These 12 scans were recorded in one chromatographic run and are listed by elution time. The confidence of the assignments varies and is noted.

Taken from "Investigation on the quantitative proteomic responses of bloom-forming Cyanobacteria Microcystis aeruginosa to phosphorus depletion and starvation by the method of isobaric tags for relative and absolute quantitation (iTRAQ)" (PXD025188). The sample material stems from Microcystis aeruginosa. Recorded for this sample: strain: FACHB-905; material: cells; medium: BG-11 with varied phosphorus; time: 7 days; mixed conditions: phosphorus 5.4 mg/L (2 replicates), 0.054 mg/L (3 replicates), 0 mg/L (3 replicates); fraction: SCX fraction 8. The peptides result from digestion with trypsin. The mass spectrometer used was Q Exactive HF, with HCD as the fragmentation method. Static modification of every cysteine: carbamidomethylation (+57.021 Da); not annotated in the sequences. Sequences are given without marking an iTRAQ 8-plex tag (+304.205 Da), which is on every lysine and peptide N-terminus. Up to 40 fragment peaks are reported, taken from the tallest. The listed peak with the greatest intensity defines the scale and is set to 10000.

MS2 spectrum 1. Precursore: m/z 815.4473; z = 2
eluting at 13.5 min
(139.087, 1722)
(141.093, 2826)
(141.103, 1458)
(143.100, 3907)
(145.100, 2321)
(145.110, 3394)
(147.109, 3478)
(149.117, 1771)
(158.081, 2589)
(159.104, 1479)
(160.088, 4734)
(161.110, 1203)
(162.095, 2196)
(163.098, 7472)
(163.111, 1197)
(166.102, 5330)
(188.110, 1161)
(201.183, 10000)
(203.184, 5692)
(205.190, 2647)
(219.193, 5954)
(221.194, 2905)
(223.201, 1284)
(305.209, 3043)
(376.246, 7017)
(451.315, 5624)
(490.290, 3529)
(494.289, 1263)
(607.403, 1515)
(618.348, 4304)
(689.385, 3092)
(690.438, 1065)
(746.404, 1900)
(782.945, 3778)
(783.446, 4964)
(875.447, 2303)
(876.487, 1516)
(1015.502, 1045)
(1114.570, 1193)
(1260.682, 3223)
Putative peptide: ANQAGEM(+15.99)GVK selected as M+1
Match confidence: confident, 99%
Next best: nothing close
Formula: C54[13C]14H117N19[15N]2O22S | Intensity explained: 35% | Protein: Universal stress protein (MAE_48970, B0JVX6) | Neutral mass: 1628.880 Da (M+1 peak)
Assigned peaks:
- 305.209: whole tag
- 376.246: b1+
- 451.315: y1+
- 490.290: b2+
- 607.403: y3+
- 618.348: b3+
- 689.385: b4+
- 690.438: y4-CH4SO+
- 746.404: b5+
- 782.945: prec-CH4SO++
- 783.446: prec-CH4SO++ iso1
- 875.447: b6+
- 1015.502: b8-CH4SO+
- 1114.570: b9-CH4SO+

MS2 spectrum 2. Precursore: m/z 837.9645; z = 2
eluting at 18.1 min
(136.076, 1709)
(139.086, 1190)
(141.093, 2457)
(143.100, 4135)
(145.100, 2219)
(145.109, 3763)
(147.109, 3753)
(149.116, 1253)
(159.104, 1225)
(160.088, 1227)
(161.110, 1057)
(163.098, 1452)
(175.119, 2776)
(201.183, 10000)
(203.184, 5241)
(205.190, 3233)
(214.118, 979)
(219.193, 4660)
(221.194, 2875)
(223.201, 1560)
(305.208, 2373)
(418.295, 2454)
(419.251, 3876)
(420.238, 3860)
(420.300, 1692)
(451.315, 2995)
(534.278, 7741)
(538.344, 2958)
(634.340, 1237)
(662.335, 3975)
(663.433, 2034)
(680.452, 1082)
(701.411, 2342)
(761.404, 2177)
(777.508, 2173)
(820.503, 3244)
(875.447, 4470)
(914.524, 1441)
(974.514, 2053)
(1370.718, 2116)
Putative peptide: NN(+0.98)QVNVYSK
Match confidence: tentative, 50%
Next best: N(+0.98)NQVNVYSK, tentative, 50%
The doubt is over which residue is modified.
Protein: Uncharacterized protein (MAE_22790, B0JG96) | Neutral mass: 1673.914 Da
Assigned peaks (best match):
- 136.076: imm Y
- 305.208: whole tag
- 419.251: b1+
- 451.315: y1+
- 534.278: b2+
- 538.344: y2+
- 634.340: a3+
- 662.335: b3+
- 701.411: y3+
- 761.404: b4+
- 875.447: b5+
- 914.524: y5+
- 974.514: b6+

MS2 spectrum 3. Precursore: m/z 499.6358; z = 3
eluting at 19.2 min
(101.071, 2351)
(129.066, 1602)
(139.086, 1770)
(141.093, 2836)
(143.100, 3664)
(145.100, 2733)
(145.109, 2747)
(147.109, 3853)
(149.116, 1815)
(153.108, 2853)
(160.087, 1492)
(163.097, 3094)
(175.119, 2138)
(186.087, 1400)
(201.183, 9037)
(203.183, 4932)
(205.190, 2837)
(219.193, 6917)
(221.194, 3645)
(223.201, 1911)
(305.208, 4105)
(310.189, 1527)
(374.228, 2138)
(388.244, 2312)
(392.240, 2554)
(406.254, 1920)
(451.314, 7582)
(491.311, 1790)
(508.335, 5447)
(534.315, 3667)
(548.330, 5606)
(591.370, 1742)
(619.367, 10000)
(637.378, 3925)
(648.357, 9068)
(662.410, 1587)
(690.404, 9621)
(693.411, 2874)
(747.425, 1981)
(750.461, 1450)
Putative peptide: SVGAAIGQGK selected as M+1
Match confidence: fairly confident, 90%
Next best: SVGAAIGQ(+0.98)GK, doubtful, 10%
Either deamidation, or the instrument picked a heavier isotope.
Formula: C51[13C]14H114N18[15N]2O19 | Intensity explained: 39% | Protein: Phosphoenolpyruvate synthase (MAE_02620, B0JM67) | Neutral mass: 1495.886 Da (M+1 peak)
Assigned peaks (best match):
- 101.071: imm Q
- 305.208: whole tag
- 310.189: y3-NH3++
- 392.240: b1+
- 451.314: y1+
- 491.311: b2+
- 508.335: y2+
- 548.330: b3+
- 591.370: a4+
- 619.367: b4+
- 662.410: a5+
- 690.404: b5+
- 693.411: y4+

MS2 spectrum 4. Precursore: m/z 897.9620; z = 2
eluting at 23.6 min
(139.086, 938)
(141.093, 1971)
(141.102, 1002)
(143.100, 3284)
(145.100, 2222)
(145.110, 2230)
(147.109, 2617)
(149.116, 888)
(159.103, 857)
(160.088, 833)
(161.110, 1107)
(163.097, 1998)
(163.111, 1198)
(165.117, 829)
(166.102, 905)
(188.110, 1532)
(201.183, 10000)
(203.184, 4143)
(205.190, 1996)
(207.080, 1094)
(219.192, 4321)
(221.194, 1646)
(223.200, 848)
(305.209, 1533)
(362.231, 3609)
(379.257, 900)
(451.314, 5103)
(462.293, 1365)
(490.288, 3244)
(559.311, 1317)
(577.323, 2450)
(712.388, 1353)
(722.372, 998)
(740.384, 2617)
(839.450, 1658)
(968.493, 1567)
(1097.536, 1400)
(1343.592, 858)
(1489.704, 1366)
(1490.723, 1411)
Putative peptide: GQSYVEEMDK selected as M+1
Match confidence: confident, 99%
Next best: nothing close
Formula: C63[13C]14H124N18[15N]2O26S | Intensity explained: 36% | Protein: Phytoene dehydrogenase (pds, B0JT71) | Neutral mass: 1793.909 Da (M+1 peak)
Assigned peaks:
- 305.209: whole tag
- 362.231: b1+
- 451.314: y1+
- 462.293: a2+
- 490.288: b2+
- 559.311: b3-H2O+
- 577.323: b3+
- 712.388: a4+
- 722.372: b4-H2O+
- 740.384: b4+
- 839.450: b5+
- 968.493: b6+
- 1097.536: b7+
- 1343.592: b9+

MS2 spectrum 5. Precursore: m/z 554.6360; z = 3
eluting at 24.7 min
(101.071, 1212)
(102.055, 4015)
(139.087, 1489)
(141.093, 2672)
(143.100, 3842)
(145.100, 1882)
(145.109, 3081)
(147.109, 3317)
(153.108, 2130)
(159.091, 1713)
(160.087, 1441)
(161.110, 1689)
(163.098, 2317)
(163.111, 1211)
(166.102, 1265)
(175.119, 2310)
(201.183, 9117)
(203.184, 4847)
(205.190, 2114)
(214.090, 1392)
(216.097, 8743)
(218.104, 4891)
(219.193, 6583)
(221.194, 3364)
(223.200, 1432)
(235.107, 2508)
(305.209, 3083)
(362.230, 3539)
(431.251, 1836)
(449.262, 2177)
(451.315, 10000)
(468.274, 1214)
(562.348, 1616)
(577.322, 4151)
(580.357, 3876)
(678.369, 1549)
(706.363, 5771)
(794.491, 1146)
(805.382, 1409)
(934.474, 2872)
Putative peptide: GSQELDFEK selected as M+1
Match confidence: confident, 99%
Next best: nothing close
Formula: C59[13C]14H117N17[15N]2O24 | Intensity explained: 37% | Protein: Extracellular solute-binding protein (MAE_05240, B0JP35) | Neutral mass: 1660.886 Da (M+1 peak)
Assigned peaks:
- 101.071: imm Q
- 102.055: imm E
- 305.209: whole tag
- 362.230: b1+
- 431.251: b2-H2O+
- 449.262: b2+
- 451.315: y1+
- 562.348: y2-H2O+
- 577.322: b3+
- 580.357: y2+
- 678.369: a4+
- 706.363: b4+
- 934.474: b6+

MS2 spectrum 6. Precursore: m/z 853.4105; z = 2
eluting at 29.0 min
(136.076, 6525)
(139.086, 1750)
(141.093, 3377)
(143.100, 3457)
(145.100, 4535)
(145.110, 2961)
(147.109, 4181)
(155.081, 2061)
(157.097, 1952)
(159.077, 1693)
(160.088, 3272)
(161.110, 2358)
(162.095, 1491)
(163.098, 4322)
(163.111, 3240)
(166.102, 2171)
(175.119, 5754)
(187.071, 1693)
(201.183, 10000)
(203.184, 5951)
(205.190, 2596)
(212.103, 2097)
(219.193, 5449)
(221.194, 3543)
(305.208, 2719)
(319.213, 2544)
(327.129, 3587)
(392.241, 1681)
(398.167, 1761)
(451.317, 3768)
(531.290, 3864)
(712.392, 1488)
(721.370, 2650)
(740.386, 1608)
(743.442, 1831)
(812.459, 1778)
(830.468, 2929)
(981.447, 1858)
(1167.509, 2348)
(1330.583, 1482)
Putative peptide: AYGEEMTATCLR
Match confidence: leaning, 80%
Next best: something else, doubtful, 20%
Neutral mass: 1704.806 Da
Assigned peaks:
- 136.076: imm Y
- 175.119: y1+
- 721.370: y6+
- 981.447: y8+
- 1167.509: y10+
- 1330.583: y11+

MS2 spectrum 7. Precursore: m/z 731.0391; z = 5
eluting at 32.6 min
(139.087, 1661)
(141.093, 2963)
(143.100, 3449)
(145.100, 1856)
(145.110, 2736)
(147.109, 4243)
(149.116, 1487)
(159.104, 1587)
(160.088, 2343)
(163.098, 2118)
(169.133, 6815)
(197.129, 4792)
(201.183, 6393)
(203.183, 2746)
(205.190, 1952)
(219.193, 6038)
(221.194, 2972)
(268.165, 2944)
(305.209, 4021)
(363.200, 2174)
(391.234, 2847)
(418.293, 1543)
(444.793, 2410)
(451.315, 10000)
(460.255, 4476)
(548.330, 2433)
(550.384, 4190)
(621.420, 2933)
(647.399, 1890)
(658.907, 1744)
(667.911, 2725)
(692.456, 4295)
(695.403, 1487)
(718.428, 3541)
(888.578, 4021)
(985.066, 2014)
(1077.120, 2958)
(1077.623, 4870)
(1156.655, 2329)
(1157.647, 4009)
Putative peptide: TATAAPSKPVETPEIAPPPVSIPVAAVK
Match confidence: tentative, 60%
Next best: something else, tentative, 40%
Neutral mass: 3650.159 Da
Assigned peaks:
- 268.165: internal-PVA
- 305.209: whole tag
- 363.200: internal-APPP
- 391.234: internal-PPPV
- 444.793: y6++
- 451.315: y1+
- 550.384: y2+
- 621.420: y3+
- 692.456: y4+
- 888.578: y6+

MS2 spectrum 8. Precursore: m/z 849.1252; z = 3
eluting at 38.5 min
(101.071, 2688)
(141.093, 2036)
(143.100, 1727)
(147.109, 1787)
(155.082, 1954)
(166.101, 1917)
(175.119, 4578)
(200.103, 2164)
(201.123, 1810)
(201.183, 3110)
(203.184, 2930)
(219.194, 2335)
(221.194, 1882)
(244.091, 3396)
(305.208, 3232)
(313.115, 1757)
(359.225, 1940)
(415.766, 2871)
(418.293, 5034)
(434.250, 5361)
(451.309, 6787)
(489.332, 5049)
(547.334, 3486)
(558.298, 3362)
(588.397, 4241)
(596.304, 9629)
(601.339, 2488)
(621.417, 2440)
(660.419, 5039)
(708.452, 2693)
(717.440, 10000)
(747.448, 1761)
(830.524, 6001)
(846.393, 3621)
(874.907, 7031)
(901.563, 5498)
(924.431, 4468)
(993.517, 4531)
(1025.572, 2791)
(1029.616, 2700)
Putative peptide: EIISMDLDQAVTTDSGLK selected as M+1
Match confidence: fairly confident, 95%
Next best: nothing close
Formula: C95[13C]14H186N26[15N]2O38S | Intensity explained: 28% | Protein: Peptidyl-prolyl cis-trans isomerase (ytfC, B0JGJ4) | Neutral mass: 2544.354 Da (M+1 peak)
Assigned peaks:
- 101.071: imm Q
- 305.208: whole tag
- 434.250: b1+
- 451.309: y1+
- 547.334: b2+
- 621.417: y3+
- 660.419: b3+
- 708.452: y4+
- 747.448: b4+
- 993.517: b6+
- 1025.572: y7+

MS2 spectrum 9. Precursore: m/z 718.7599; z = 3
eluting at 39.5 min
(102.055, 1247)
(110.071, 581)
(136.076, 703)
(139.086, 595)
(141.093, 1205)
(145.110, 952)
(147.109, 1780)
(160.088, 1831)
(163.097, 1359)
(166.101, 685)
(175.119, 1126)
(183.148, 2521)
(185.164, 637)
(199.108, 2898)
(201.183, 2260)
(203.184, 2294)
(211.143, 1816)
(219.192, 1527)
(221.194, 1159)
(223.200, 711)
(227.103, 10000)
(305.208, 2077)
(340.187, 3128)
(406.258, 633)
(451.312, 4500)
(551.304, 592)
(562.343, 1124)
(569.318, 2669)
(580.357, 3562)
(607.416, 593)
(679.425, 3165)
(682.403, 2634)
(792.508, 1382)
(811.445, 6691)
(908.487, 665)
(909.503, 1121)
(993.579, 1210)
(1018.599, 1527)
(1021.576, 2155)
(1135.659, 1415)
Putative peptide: TYIEPILPEIVEK selected as M+2
Match confidence: confident, 99%
Next best: nothing close
Formula: C87[13C]14H166N20[15N]2O28 | Intensity explained: 71% | Protein: Carbamoyl phosphate synthase large chain (pyrA, B0JWX7) | Neutral mass: 2153.258 Da (M+2 peak)
Assigned peaks:
- 102.055: imm E
- 136.076: imm Y
- 183.148: internal-PI-CO
- 199.108: internal-EP-CO
- 211.143: internal-PI
- 227.103: internal-EP
- 305.208: whole tag
- 340.187: internal-IEP
- 406.258: b1+
- 451.312: y1+
- 551.304: b2-H2O+
- 562.343: y2-H2O+
- 569.318: b2+
- 580.357: y2+
- 679.425: y3+
- 682.403: b3+
- 792.508: y4+
- 811.445: b4+
- 993.579: a6+
- 1018.599: y6+
- 1021.576: b6+

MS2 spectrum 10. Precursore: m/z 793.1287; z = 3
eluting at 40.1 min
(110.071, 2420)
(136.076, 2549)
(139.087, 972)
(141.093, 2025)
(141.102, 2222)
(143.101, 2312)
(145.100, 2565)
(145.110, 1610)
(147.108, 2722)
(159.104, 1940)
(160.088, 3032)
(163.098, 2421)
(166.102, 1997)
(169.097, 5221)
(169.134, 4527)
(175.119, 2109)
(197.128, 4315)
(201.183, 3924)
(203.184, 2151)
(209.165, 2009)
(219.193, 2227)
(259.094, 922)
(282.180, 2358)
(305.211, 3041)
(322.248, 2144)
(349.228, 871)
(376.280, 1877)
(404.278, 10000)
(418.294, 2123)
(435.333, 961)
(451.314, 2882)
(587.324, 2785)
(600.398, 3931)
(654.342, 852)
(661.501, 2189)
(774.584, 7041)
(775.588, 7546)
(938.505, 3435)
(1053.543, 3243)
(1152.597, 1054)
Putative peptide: VPVPVPAIFVN(+0.98)TLHGAGQVR selected as M+1
Match confidence: leaning, 70%
Next best: something else, doubtful, 30%
Neutral mass: 2376.364 Da (M+1 peak)
Assigned peaks:
- 110.071: imm H
- 175.119: y1+
- 282.180: internal-PAI
- 305.211: whole tag
- 376.280: a1+
- 404.278: b1+
- 587.324: y6+
- 600.398: b3+
- 938.505: y9+
- 1053.543: y10+
- 1152.597: y11+

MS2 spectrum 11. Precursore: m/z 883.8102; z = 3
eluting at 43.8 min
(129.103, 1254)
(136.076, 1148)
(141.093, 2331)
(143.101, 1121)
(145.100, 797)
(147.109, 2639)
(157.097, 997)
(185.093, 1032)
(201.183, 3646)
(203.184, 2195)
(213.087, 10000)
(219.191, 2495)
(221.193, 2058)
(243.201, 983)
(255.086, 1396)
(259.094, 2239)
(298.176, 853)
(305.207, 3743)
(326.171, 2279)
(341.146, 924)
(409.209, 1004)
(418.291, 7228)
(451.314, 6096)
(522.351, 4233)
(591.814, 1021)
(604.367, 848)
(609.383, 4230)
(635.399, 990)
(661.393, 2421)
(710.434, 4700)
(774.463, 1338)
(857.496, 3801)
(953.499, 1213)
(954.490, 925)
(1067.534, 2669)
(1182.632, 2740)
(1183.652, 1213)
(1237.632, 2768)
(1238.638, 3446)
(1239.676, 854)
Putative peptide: LWGYENLGVEPDIFTSAK selected as M+2
Match confidence: confident, 99%
Next best: nothing close
Formula: C109[13C]14H187N27[15N]2O35 | Intensity explained: 62% | Protein: Acetylornithine aminotransferase (argD, B0JV60) | Neutral mass: 2648.409 Da (M+2 peak)
Assigned peaks:
- 129.103: internal-GV-CO
- 136.076: imm Y
- 157.097: internal-GV
- 185.093: internal-PD-CO
- 213.087: internal-PD
- 326.171: internal-VEP
- 418.291: b1+
- 451.314: y1+
- 522.351: y2+
- 604.367: b2+
- 609.383: y3+
- 661.393: b3+
- 710.434: y4+
- 857.496: y5+
- 953.499: b5+
- 1067.534: b6+
- 1237.632: b8+
- 1238.638: b8+ iso1

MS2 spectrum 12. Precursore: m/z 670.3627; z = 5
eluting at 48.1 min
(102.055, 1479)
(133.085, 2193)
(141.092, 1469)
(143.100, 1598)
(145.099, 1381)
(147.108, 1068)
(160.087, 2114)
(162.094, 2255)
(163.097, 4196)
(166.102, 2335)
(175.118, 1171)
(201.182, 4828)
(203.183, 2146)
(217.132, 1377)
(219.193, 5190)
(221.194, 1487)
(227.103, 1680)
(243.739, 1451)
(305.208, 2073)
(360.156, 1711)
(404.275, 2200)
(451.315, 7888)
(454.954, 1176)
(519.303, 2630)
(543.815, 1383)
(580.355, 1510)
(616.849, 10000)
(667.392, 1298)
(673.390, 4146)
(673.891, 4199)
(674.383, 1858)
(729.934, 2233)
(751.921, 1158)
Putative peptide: VDPVRDVFILPETPFDSLDFASEK selected as M+3
Match confidence: fairly confident, 90%
Next best: nothing close
Formula: C140[13C]14H238N34[15N]2O46 | Intensity explained: 49% | Protein: Putative oxidoreductase (MAE_11790, B0JSV7) | Neutral mass: 3346.777 Da (M+3 peak)
Assigned peaks:
- 102.055: imm E
- 305.208: whole tag
- 360.156: internal-PFD
- 404.275: b1+
- 451.315: y1+
- 519.303: b2+
- 580.355: y2+
- 616.849: b8++
- 667.392: y3+
- 673.390: b9++
- 673.891: b9++ iso1
- 729.934: b10++